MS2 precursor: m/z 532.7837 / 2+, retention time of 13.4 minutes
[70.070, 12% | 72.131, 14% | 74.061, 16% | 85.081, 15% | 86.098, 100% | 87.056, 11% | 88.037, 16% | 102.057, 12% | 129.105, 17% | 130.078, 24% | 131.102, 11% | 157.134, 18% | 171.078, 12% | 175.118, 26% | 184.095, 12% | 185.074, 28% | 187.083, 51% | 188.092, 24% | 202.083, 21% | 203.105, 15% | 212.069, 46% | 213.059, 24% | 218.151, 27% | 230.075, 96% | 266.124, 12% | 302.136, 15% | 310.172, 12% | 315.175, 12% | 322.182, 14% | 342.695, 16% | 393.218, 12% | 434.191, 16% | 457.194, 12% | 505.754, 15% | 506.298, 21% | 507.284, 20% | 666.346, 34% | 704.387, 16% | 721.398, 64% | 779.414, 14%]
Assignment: EGVITEAFAK (prob. 0.80)
Precursor neutral mass: 1063.553 Da
Ions assigned: 74.061 (Imm-T), 86.098 (Imm-L/I), 102.057 (a1), 129.105 (y1-H2O), 218.151 (y2), 666.346 (y6), 779.414 (y7)

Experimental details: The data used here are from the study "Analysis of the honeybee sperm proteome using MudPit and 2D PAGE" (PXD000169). Taxon: Apis mellifera. Sample details: material: sperm; time: adult male, 2-3 weeks after emergence; method: MudPIT, strong cation exchange then C18, Agilent QTOF. The protease here was trypsin.